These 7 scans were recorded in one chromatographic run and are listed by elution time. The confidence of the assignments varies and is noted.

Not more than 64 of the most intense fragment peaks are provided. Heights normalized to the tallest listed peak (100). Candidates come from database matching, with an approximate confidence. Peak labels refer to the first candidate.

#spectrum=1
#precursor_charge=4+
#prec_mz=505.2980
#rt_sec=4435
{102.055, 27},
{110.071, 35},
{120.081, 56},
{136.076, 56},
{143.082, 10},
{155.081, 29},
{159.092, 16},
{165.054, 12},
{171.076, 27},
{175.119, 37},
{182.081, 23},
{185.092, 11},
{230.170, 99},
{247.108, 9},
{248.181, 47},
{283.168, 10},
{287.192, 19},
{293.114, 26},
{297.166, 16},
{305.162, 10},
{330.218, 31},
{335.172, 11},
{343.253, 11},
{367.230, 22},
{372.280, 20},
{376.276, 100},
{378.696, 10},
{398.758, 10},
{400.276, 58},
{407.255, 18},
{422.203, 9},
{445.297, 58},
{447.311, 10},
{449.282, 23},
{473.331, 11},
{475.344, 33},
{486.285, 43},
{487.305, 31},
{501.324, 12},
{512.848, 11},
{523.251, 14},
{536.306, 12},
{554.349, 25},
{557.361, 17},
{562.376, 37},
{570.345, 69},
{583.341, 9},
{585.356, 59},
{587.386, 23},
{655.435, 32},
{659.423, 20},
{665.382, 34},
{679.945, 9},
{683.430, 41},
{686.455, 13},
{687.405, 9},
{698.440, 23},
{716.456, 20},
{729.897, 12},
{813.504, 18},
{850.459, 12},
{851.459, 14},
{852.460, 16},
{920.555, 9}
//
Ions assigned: 376.276: y1 +K[TMT6plex], 475.344: y2 +V, 562.376: y3 +S, 659.423: y4 +P, 330.218: y4++, 716.456: y5 +G, 813.504: y6 +P, 407.255: y6++, 486.285: y8++ +GT, 583.341: y10++ +PP, 287.192: b1 +[TMT6plex]-G, 400.276: b2 +I, 570.345: b4 +P[Oxidation]G, 683.430: b5 +L, 698.440: y5-H2O, 372.280: a2, 655.435: a5, 422.203: internal P[Oxidation]GPPG, 523.251: internal P[Oxidation]GPPGT, 230.170: cleaved tag
Candidate peptides: {"[TMT6plex]-GIP[Oxidation]GLP[Oxidation]GPPGTPGPSVK[TMT6plex]": "tentative", "[TMT6plex]-GIP[Oxidation]GLPGPP[Oxidation]GTPGPSVK[TMT6plex]": "speculative"}
The fragments leave the site open.

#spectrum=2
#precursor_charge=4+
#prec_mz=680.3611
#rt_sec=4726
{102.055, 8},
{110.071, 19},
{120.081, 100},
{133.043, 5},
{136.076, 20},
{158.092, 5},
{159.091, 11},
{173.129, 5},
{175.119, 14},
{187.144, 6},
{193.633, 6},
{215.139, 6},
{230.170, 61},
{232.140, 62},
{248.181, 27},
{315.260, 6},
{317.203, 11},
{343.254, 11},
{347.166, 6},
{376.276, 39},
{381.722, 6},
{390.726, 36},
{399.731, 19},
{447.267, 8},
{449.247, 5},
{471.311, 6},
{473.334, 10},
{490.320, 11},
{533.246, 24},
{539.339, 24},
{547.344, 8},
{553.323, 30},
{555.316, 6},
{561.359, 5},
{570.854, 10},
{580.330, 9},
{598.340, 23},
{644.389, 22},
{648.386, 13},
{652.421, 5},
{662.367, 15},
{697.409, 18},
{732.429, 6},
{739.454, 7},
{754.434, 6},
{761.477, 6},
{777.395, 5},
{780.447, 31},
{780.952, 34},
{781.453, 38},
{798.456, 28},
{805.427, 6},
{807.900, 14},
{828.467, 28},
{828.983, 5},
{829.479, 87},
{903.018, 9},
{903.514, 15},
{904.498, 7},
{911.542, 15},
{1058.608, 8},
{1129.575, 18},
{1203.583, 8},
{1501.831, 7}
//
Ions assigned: 376.276: y1 +K[TMT6plex], 539.339: y2 +Y, 652.421: y3 +L, 739.454: y4 +S, 555.316: b8++, 807.900: b13++, 110.071: immonium H, 120.081: immonium F, 136.076: immonium Y, 230.170: cleaved tag
Candidate peptides: {"[TMT6plex]-RVDSHTLASSN[Deamidated]TDFAFSLYK[TMT6plex]": "fair"}

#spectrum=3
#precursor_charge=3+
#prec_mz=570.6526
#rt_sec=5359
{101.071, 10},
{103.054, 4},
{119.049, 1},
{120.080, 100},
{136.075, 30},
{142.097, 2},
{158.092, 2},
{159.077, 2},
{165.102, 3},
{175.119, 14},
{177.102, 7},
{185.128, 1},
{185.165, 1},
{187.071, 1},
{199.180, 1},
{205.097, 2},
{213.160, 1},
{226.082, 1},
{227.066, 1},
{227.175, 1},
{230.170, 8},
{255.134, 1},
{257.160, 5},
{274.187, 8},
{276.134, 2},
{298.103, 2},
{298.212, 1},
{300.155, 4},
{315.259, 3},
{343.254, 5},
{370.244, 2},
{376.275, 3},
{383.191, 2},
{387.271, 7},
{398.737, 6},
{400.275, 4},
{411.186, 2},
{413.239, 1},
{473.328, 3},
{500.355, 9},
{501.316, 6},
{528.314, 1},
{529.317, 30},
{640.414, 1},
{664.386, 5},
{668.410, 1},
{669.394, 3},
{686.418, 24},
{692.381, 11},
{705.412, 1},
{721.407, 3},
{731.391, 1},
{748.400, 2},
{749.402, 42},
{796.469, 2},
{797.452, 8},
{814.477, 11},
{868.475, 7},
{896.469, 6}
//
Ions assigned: 175.119: y1 +R, 274.187: y2 +V, 387.271: y3 +I, 500.355: y4 +L, 686.418: y6 +N[Deamidated]A, 814.477: y7 +Q, 343.254: b1 +[TMT6plex]-L, 400.275: b2 +G, 529.317: b3 +E, 692.381: b4 +Y, 749.402: b5 +G, 896.469: b6 +F, 158.092: y1-NH3, 257.160: y2-NH3, 370.244: y3-NH3, 669.394: y6-NH3, 797.452: y7-NH3, 731.391: b5-H2O, 315.259: a1, 664.386: a4, 721.407: a5, 868.475: a6, 159.077: internal GE-CO, 177.102: internal GF-CO, 185.128: internal AL, 185.165: internal IV-CO, 187.071: internal GE, 199.180: internal LI-CO, 205.097: internal GF, 213.160: internal IV, 227.175: internal LI, 276.134: internal FQ, 298.212: internal ALI, 300.155: internal N[Deamidated]AL, 413.239: internal N[Deamidated]ALI, 101.071: immonium Q, 120.080: immonium F, 136.075: immonium Y, 230.170: cleaved tag
Candidate peptides: {"[TMT6plex]-LGEYGFQN[Deamidated]ALIVR": "good"}
Modified residues: a TMT 6/10/11-plex tag on the N-terminus and deamidation on N8 | Precursor error: +0.5 ppm | Explained intensity: 89% | Taxon: Bos taurus | Order not fixed by the main ion series: N8-A9

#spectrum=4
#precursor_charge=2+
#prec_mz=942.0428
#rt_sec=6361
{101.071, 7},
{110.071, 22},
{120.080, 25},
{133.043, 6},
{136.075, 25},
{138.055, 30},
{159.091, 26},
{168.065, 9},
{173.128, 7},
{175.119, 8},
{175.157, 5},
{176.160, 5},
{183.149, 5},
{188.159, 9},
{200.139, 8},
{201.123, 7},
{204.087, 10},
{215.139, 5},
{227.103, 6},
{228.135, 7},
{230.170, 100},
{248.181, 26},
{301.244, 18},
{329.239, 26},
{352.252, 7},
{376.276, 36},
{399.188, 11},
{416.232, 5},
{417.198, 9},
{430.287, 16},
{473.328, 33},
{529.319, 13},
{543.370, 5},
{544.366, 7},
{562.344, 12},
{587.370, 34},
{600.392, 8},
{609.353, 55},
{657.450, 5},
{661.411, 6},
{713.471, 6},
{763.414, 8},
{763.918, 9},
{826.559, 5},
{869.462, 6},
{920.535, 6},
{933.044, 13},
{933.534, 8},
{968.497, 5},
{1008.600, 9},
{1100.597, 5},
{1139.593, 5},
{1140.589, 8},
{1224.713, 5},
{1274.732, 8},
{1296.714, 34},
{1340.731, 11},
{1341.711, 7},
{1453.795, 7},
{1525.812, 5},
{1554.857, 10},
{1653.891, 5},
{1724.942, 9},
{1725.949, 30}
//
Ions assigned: 376.276: y1 +K[TMT6plex], 587.370: y4 +GPG, 1453.795: y11, 1554.857: y12 +T, 329.239: b1 +[TMT6plex]-V, 430.287: b2 +T, 543.370: b3 +I, 600.392: b4 +G, 713.471: b5 +L, 826.559: b6 +L, 1296.714: b9 +FWD[Cation:Na], 301.244: a1, 933.044: p-H2O++, 933.534: p-NH3++, 120.080: immonium F, 159.091: immonium W, 230.170: cleaved tag
Candidate peptides: {"[TMT6plex]-VTIGLLFWDGPGK[TMT6plex] with a sodium ion in place of a proton (+21.982 Da); the site is not settled": "good"}
Taxon: Bos taurus

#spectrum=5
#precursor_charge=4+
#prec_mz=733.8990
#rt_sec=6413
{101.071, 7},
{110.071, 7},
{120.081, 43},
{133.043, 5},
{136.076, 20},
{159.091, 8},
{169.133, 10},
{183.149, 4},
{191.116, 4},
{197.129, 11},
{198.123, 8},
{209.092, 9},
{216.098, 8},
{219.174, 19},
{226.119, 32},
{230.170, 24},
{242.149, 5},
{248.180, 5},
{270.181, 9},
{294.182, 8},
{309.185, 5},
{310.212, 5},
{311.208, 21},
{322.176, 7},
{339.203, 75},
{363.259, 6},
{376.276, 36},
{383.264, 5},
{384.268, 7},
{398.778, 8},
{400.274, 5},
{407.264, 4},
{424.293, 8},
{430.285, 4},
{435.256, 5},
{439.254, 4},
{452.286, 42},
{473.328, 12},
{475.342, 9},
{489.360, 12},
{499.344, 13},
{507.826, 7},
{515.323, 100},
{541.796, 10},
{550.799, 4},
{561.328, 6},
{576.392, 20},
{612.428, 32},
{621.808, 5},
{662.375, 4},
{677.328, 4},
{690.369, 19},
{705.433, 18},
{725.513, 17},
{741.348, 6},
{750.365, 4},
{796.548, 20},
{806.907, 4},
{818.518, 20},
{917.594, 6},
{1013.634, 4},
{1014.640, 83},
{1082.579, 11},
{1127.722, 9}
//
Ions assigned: 376.276: y1 +K[TMT6plex], 475.342: y2 +V, 1082.579: y7, 541.796: y7++, 621.808: y8++ +C[Carbamidomethyl], 400.274: b2 +[TMT6plex]-GL, 499.344: b3 +V, 612.428: b4 +L, 725.513: b5 +I, 796.548: b6 +A, 705.433: y4-H2O, 677.328: y9-NH3++, 741.348: y10-NH3++, 101.071: immonium Q, 110.071: immonium H, 120.081: immonium F, 133.043: immonium C(cam), 136.076: immonium Y, 230.170: cleaved tag
Candidate peptides: {"[TMT6plex]-GLVLIAFSQYLQQC[Carbamidomethyl]PFDE[Dehydrated]HVK[TMT6plex]": "speculative", "[TMT6plex]-GLVLIAFSQYLQQC[Carbamidomethyl]PFD[Dehydrated]EHVK[TMT6plex]": "speculative"}
The fragments leave the site open.

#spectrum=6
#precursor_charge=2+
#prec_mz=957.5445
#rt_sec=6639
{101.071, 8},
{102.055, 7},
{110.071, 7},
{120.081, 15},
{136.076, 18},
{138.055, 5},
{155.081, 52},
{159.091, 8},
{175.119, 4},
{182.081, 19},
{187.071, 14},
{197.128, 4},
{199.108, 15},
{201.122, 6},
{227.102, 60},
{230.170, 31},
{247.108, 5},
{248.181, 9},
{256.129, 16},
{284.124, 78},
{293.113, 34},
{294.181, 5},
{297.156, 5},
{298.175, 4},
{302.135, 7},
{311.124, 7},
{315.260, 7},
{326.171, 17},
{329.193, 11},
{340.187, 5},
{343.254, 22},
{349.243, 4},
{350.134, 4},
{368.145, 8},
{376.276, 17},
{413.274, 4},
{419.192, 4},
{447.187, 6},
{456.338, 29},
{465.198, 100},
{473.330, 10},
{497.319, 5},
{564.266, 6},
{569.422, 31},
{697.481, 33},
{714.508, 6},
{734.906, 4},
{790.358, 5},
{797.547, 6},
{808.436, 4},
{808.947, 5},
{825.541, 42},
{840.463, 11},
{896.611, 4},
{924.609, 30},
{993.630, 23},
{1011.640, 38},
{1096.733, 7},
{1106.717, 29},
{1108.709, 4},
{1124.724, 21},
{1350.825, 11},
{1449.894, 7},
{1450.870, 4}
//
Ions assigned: 182.081: y1 +Y, 311.124: y2 +E, 368.145: y3 +G, 465.198: y4 +P, 564.266: y5 +V, 790.358: y7 +PE, 343.254: b1 +[TMT6plex]-L, 456.338: b2 +L, 569.422: b3 +L, 697.481: b4 +Q, 825.541: b5 +Q, 924.609: b6 +V, 1011.640: b7 +S, 1124.724: b8 +L, 1350.825: b10 +PE, 1449.894: b11 +V, 293.113: y2-H2O, 350.134: y3-H2O, 447.187: y4-H2O, 993.630: b7-H2O, 1106.717: b8-H2O, 315.260: a1, 797.547: a5, 896.611: a6, 1096.733: a8, 155.081: internal PG, 187.071: internal GE, 197.128: internal VP, 199.108: internal PE-CO, 201.122: internal SL, 227.102: internal PE, 284.124: internal PGE, 298.175: internal SLP, 326.171: internal PEV, 340.187: internal LPE, 101.071: immonium Q, 102.055: immonium E, 136.076: immonium Y, 230.170: cleaved tag
Candidate peptides: {"[TMT6plex]-LLLQQVSLPEVPGEY": "firm"}
Modified residues: a TMT 6/10/11-plex tag on the N-terminus | Precursor error: +1.7 ppm | Explained intensity: 83% | Taxon: Bos taurus | Order not fixed by the main ion series: P9-E10

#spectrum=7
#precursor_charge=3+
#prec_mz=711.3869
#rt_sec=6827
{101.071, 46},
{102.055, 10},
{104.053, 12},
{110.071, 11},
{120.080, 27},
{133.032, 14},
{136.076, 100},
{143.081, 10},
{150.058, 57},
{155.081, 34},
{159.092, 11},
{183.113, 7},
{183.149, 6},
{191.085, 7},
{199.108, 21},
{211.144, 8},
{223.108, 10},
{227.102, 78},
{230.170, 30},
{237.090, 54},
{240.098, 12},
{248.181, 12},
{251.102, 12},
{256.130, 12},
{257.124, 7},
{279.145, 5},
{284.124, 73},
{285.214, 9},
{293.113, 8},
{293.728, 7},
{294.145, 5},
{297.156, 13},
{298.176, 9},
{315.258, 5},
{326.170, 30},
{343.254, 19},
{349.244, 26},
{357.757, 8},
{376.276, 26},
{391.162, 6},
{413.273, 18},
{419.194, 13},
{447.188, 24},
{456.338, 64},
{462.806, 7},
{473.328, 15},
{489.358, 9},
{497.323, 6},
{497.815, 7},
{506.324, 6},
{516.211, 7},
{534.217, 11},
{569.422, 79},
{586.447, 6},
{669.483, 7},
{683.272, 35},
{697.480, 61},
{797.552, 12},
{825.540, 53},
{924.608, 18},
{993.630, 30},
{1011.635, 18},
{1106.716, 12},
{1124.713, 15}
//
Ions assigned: 150.058: y1 +M, 237.090: y2 +S, 683.272: y6, 343.254: b1 +[TMT6plex]-L, 456.338: b2 +L, 569.422: b3 +L, 697.480: b4 +Q, 825.540: b5 +Q, 924.608: b6 +V, 1011.635: b7 +S, 993.630: b7-H2O, 1106.716: b8-H2O, 315.258: a1, 669.483: a4, 155.081: internal PG, 183.149: internal LP-CO, 199.108: internal PE-CO, 211.144: internal LP, 223.108: internal YS-CO, 227.102: internal PE, 251.102: internal YS, 257.124: internal QQ, 284.124: internal PGE, 293.113: internal EY, 298.176: internal SLP, 326.170: internal PEV, 447.188: internal PGEY, 534.217: internal PGEYS, 101.071: immonium Q, 102.055: immonium E, 104.053: immonium M, 136.076: immonium Y, 230.170: cleaved tag
Candidate peptides: {"[TMT6plex]-LLLQQVSLPEVPGEYSM": "firm"}
Modified residues: a TMT 6/10/11-plex tag on the N-terminus | Precursor error: -2.3 ppm | Explained intensity: 75% | Taxon: Bos taurus | Order not fixed by the main ion series: L8-V11, P12-Y15

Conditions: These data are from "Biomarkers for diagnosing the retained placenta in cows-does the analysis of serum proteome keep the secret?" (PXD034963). The sample was prepared from Bos taurus. The sample: material: serum; time: 12-24 h after calving; mixed groups: retained placenta and physiologic puerperium samples plus pooled internal standard. Proteins were digested with trypsin. The experiment used Q Exactive as its mass spectrometer.